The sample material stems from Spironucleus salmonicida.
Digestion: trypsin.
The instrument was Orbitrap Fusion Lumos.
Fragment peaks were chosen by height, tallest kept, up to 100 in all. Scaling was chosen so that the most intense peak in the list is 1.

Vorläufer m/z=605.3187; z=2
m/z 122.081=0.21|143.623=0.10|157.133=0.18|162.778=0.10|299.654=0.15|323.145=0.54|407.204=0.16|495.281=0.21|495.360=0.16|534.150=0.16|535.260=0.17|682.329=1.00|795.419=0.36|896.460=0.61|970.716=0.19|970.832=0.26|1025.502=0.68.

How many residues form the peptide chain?
It contains 10 residues.

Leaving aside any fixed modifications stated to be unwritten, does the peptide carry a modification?
The answer is no.

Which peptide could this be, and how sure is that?
1) ALETIFQTMR, almost certain

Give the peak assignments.
* 157.133 = a_2
* 407.204 = y_3
* 535.260 = y_4
* 682.329 = y_5
* 795.419 = y_6
* 896.460 = y_7
* 1025.502 = y_8

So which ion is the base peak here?
The signal at m/z 682.329 is annotated y_5: the last 5 residues (FQTMR), charge 1+.

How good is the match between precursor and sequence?
The theoretical value, m/z 605.3184, yields a relative error of +0.4 ppm.

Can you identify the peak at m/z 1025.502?
Assignment for m/z 1025.502: y_8, i.e. the last 8 residues (ETIFQTMR), charge 1+.

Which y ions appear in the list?
y3, y4, y5, y6, y7 and y8.